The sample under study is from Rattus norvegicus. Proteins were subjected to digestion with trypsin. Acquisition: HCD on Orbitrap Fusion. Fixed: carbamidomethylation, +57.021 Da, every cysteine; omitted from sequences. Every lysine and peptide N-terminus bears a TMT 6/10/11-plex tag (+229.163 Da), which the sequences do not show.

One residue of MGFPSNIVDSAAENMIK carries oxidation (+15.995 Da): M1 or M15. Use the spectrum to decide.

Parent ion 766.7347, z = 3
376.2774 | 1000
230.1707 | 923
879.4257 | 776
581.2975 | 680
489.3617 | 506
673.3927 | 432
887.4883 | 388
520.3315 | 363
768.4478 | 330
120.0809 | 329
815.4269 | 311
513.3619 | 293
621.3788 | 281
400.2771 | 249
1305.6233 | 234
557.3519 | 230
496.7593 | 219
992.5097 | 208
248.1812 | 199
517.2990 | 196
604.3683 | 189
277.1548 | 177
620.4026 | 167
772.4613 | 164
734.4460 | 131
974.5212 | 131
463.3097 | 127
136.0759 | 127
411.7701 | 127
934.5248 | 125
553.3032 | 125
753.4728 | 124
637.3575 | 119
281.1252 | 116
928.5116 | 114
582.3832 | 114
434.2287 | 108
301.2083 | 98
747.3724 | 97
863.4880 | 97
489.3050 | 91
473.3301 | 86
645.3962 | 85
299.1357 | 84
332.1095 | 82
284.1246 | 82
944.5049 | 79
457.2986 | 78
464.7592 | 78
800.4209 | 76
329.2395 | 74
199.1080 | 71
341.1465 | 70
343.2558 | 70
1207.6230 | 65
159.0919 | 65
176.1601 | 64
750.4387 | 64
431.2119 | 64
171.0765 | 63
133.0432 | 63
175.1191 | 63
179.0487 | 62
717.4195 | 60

Judged by b3 at 581.2975, b6 at 879.4257 and b7 at 992.5097, the fit is to M1 and not to M15. Assigned site M1: M[Oxidation]GFPSNIVDSAAENMIK.

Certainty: almost certain
Annotated peaks: {"120.0809": "immonium F", "230.1707": "whole tag", "281.1252": "int. PSN-H2O", "299.1357": "int. PSN", "376.2774": "y1", "434.2287": "b2", "489.3617": "y2", "517.2990": "b3-CH4SO", "553.3032": "a3", "581.2975": "b3", "620.4026": "y3", "717.4195": "y4-NH3", "734.4460": "y4", "747.3724": "b5-H2O", "815.4269": "b6-CH4SO", "863.4880": "y5", "879.4257": "b6", "928.5116": "b7-CH4SO", "934.5248": "y6", "992.5097": "b7", "1207.6230": "y9"}